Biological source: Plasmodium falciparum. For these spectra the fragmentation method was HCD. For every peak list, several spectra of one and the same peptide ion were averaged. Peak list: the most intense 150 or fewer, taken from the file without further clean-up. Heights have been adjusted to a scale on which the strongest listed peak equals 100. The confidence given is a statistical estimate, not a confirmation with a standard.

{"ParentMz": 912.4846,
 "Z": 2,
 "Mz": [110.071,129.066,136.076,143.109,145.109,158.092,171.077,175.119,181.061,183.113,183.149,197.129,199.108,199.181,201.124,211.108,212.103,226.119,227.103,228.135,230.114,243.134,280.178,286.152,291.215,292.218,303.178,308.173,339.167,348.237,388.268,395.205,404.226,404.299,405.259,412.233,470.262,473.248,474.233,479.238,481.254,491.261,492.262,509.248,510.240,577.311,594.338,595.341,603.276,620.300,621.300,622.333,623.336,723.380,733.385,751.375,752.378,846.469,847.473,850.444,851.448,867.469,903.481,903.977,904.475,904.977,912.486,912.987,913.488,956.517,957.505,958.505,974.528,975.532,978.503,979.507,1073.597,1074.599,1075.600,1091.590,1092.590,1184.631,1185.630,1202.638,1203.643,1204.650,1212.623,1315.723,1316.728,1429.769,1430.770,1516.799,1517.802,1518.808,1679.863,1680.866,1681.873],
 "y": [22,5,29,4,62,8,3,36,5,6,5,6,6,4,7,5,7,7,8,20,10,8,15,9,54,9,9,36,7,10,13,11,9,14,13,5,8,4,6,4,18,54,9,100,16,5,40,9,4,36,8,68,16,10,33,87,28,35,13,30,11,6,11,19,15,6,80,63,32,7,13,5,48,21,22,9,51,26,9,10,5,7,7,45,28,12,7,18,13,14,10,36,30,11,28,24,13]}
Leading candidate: [iTRAQ4plex]-YSNLEVQLIESTQR - 0.99
PTMs: an iTRAQ 4-plex tag on the N-terminus; Elemental formula: C76[13C]3H130N21[15N]O27; Share of listed intensity explained: 83%; Stretches of unproven order: none
Fragment annotation: 175.119 [y1]; 303.178 [y2]; 404.226 [y3]; 491.261 [y4]; 620.300 [y5]; 733.385 [y6]; 846.469 [y7]; 974.528 [y8]; 1073.597 [y9]; 1202.638 [y10]; 1315.723 [y11]; 1429.769 [y12]; 1516.799 [y13]; 308.173 [b1]; 395.205 [b2]; 509.248 [b3]; 622.333 [b4]; 751.375 [b5]; 850.444 [b6]; 978.503 [b7]; 1091.590 [b8]; 158.092 [y1-NH3]; 286.152 [y2-NH3]; 473.248 [y4-H2O]; 474.233 [y4-NH3]; 603.276 [y5-NH3]; 956.517 [y8-H2O]; 957.505 [y8-NH3]; 1184.631 [y10-H2O]; 280.178 [a1]; 481.254 [a3]; 594.338 [a4]; 723.380 [a5]; 903.481 [prec-H2O^2]; 903.977 [prec-NH3^2]; 912.486 [prec^2]; 212.103 [int(TQ-H2O)]; 228.135 [int(NL)]; 230.114 [int(TQ)]; 243.134 [int(LE)]; 470.262 [int(LEVQ)]; 136.076 [imm Y]; 145.109 [whole tag]; 492.262 [y4 13C]; 595.341 [a4 13C]; 621.300 [y5 13C]; 623.336 [b4 13C]; 752.378 [b5 13C]; 847.473 [y7 13C]; 851.448 [b6 13C]; 904.475 [prec-NH3^2 13C]; 904.977 [prec-NH3^2 13C2]; 912.987 [prec^2 13C]; 913.488 [prec^2 13C2]; 958.505 [y8-NH3 13C]; 975.532 [y8 13C]; 979.507 [b7 13C]; 1074.599 [y9 13C]; 1075.600 [y9 13C2]; 1092.590 [b8 13C]; 1185.630 [y10-H2O 13C]; 1203.643 [y10 13C]; 1204.650 [y10 13C2]; 1316.728 [y11 13C]; 1430.770 [y12 13C]; 1517.802 [y13 13C]; 1518.808 [y13 13C2]